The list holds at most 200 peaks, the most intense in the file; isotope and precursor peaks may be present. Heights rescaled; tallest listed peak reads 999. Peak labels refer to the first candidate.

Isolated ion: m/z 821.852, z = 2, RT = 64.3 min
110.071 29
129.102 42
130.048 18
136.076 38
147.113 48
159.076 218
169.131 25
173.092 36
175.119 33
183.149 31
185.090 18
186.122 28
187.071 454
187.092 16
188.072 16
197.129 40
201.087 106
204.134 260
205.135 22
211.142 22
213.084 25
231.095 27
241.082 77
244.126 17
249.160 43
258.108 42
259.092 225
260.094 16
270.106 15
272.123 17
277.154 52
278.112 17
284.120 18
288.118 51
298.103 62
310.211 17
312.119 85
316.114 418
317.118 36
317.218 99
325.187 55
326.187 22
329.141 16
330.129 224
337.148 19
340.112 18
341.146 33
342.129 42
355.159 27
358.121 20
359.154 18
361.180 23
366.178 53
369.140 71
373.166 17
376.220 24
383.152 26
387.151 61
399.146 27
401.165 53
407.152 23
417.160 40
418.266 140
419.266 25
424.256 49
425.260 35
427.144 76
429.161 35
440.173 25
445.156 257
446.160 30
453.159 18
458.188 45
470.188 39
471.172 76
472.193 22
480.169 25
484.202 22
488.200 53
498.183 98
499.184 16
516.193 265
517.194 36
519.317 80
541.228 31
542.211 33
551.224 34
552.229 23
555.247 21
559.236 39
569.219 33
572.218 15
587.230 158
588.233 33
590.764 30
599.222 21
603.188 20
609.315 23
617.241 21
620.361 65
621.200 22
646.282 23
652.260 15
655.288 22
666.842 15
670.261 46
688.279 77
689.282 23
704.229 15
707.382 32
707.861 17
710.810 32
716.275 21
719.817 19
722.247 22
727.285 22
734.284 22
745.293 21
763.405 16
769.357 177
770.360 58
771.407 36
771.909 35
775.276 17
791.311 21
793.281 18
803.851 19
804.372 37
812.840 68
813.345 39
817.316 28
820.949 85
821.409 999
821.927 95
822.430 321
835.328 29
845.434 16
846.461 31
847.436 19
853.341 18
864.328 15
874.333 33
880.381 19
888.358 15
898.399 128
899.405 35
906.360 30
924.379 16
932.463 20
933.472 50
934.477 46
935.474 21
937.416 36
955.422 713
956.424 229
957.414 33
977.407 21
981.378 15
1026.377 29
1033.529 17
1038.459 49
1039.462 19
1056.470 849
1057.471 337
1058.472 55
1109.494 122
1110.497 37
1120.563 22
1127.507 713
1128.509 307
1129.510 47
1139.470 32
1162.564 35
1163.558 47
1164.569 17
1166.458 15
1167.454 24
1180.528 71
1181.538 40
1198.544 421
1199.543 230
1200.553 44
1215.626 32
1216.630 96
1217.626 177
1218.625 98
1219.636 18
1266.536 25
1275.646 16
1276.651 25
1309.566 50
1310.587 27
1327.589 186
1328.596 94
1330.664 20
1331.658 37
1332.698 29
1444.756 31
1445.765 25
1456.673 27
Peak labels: 147.113 y1 +K; 204.134 y2 +G; 317.218 y3 +L; 418.266 y4 +T; 519.317 y5 +T; 620.361 y6 +T; 769.357 y7 +C[+45.9877]; 898.399 y8 +E; 955.422 y9 +G; 1056.470 y10 +T; 1127.507 y11 +A; 1198.544 y12 +A; 1327.589 y13 +E; 187.071 b2 +DA; 316.114 b3 +E; 445.156 b4 +E; 516.193 b5 +A; 587.230 b6 +A; 688.279 b7 +T; 745.293 b8 +G; 129.102 y1-H2O; 186.122 y2-H2O; 880.381 y8-H2O; 937.416 y9-H2O; 1038.459 y10-H2O; 1109.494 y11-H2O; 555.247 y11-H2O++; 1180.528 y12-H2O; 590.764 y12-H2O++; 1309.566 y13-H2O; 655.288 y13-H2O++; 719.817 y14-H2O++; 298.103 b3-H2O; 427.144 b4-H2O; 498.183 b5-H2O; 569.219 b6-H2O; 670.261 b7-H2O; 727.285 b8-H2O; 159.076 a2; 288.118 a3; 417.160 a4; 488.200 a5; 559.236 a6; 812.840 precursor-H2O++; 173.092 internal AT; 201.087 internal AE; 231.095 internal EE-CO; 241.082 internal EE-H2O; 259.092 internal EE; 272.123 internal EAA; 312.119 internal AEE-H2O; 330.129 internal AEE; 359.154 internal ATGE; 401.165 internal AEEA; 205.135 y2 M+1; 260.094 internal EE M+1; 317.118 b3 M+1; 419.266 y4 M+1; 446.160 b4 M+1; 499.184 b5-H2O M+1; 517.194 b5 M+1; 588.233 b6 M+1; 689.282 b7 M+1; 770.360 y7 M+1; 813.345 precursor-H2O++ M+1; 899.405 y8 M+1; 956.424 y9 M+1; 1039.462 y10-H2O M+1; 1057.471 y10 M+1; 1058.472 y10 M+2; 1110.497 y11-H2O M+1; 1128.509 y11 M+1; 1129.510 y11 M+2; 1181.538 y12-H2O M+1; 1199.543 y12 M+1; 1200.553 y12 M+2; 1328.596 y13 M+1
Putative IDs:
#1 DAEEAATGEC[+45.9877]TTTLGK (prob. 99%)
Modified residues: methylthio (MMTS) blocking on C10; Calculated mass: 1641.6862 Da; Matched intensity: 65%; Observed mass: 1641.689 Da; Order taken from the database: D1-A2

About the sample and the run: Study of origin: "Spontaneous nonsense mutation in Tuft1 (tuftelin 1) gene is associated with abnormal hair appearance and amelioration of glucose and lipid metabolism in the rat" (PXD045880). Origin (species): Rattus norvegicus. Protease for the digest: trypsin. Tandem mass spectra were obtained on Orbitrap Exploris 480 by means of HCD fragmentation.